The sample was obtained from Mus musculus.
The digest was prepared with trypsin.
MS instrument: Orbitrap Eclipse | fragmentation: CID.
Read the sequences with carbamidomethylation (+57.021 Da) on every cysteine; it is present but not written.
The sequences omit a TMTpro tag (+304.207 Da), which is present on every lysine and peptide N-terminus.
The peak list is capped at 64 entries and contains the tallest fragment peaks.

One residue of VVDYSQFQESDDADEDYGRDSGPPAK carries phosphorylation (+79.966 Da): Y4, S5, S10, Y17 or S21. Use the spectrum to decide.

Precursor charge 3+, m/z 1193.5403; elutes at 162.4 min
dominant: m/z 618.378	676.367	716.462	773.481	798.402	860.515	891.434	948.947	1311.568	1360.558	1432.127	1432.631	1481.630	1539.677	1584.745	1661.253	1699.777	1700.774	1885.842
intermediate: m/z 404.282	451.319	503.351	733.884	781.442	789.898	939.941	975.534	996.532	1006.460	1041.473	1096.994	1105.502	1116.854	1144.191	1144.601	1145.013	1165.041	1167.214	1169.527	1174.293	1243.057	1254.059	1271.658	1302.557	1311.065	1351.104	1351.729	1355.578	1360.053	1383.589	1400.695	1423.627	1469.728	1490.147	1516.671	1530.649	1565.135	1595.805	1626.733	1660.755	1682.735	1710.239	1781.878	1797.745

The fragment evidence, b6 at 996.532, b8 at 1271.658 and b9 at 1400.695, agrees with S10 but not with S5. The signal assigned to b6 at 996.532, b8 at 1271.658 and b9 at 1400.695 is compatible with S10 and not with Y4. The modification must be on S10, not on Y17, to fit y10^2 at 676.367, y12^2 at 798.402 and y14^2 at 891.434. The modification is on S10: VVDYSQFQES[Phospho]DDADEDYGRDSGPPAK.

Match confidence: 99%
Peaks accounted for: [(404.282, "b1"), (451.319, "y1"), (503.351, "b2"), (618.378, "b3"), (676.367, "y10^2"), (716.462, "y4"), (733.884, "y11^2"), (773.481, "y5"), (781.442, "b4"), (798.402, "y12^2"), (860.515, "y6"), (891.434, "y14^2"), (939.941, "y15-18^2"), (948.947, "y15^2"), (975.534, "y7"), (996.532, "b6"), (1006.460, "y16^2"), (1105.502, "y18-98^2"), (1169.527, "y19-98^2"), (1243.057, "y20-98^2"), (1271.658, "b8"), (1311.065, "b20-98^2"), (1351.729, "y10"), (1360.053, "b20^2"), (1360.558, "b20^2 isotope"), (1400.695, "b9"), (1432.127, "y23-98^2"), (1432.631, "y23-98^2 isotope"), (1469.728, "b10-98"), (1584.745, "b11-98"), (1595.805, "y12"), (1682.735, "b11"), (1699.777, "b12-98"), (1700.774, "b12-98 isotope"), (1797.745, "b12"), (1885.842, "b14-98")]